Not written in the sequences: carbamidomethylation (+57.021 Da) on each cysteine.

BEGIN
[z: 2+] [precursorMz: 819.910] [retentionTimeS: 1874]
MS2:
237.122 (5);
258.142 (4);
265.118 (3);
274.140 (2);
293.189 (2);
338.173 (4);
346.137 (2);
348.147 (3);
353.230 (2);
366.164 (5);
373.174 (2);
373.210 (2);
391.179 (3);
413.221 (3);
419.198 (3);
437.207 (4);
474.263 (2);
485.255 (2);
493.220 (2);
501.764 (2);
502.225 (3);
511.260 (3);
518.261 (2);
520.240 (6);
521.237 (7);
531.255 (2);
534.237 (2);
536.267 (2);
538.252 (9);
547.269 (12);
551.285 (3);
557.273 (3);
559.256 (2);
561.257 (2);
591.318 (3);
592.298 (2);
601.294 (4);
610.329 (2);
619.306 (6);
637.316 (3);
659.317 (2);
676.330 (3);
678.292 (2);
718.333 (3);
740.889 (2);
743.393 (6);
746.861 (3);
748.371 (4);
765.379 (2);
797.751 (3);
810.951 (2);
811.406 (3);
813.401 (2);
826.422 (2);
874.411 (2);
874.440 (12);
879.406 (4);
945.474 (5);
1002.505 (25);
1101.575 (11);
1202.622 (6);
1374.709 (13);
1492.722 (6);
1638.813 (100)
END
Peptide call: TYTATVGAMPVRDEK, 0.99
Modified residues: none
Chemical formula: C70H115N19O24S
Explained intensity: 74%
Bond coverage: 10 of 14
Stretches of unproven order: T1-Y2, P10-R12, D13-E14
Annotated peaks:
parent	1638.813
y9	1002.505
y13	1374.709
y7	874.440
y10	1101.575
b5	538.252
y6	743.393
b14	1492.722
y11	1202.622
b5-H2O	520.240
b6-H2O	619.306
a2	237.122
y8	945.474
b3	366.164
y2-H2O	258.142
b4	437.207
a3	338.173
b2	265.118
parent-NH3²⁺	811.406
b7-H2O	676.330
b6	637.316
b4-H2O	419.198
y10²⁺	551.285
y3	391.179
b14²⁺	746.861
b8	765.379
int(PVR)	353.230
int(TAT)	274.140
y3-H2O	373.174
int(TATV)	373.210
y9²⁺	501.764

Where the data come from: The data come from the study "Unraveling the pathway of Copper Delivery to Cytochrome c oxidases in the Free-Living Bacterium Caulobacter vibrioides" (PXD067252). Sample origin: Caulobacter vibrioides NA1000. Experimental condition: strain: NA1000; material: whole cells. Digestion: trypsin. Acquired on timsTOF Pro.